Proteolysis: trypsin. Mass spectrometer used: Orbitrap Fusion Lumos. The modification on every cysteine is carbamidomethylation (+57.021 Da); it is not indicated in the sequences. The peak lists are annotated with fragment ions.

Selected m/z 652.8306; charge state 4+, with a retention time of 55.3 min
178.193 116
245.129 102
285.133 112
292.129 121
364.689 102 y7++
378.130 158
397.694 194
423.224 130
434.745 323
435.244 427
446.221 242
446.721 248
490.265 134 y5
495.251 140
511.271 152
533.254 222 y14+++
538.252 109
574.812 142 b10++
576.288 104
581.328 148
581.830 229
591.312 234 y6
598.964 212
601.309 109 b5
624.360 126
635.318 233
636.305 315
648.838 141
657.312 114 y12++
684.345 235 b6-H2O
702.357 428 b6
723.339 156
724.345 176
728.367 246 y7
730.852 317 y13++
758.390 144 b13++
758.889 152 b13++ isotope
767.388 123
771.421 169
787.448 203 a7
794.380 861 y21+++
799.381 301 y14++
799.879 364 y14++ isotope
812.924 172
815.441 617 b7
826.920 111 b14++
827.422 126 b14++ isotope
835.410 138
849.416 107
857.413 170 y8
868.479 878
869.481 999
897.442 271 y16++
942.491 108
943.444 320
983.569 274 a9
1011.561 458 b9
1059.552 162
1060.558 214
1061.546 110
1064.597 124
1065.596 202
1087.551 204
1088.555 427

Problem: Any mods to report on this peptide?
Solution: The answer is no.

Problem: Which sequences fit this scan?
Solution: ARPEFTLPVHFYGHVEHTSQGAK (99%)
Apparently also in the isolation window: RPPENEAPPVPFLHAQR (3+, m/z 652.34): y4 511.271, y5 624.360, b6 723.339, y6 771.421, y7 868.479, y9 1064.597, b10 1087.551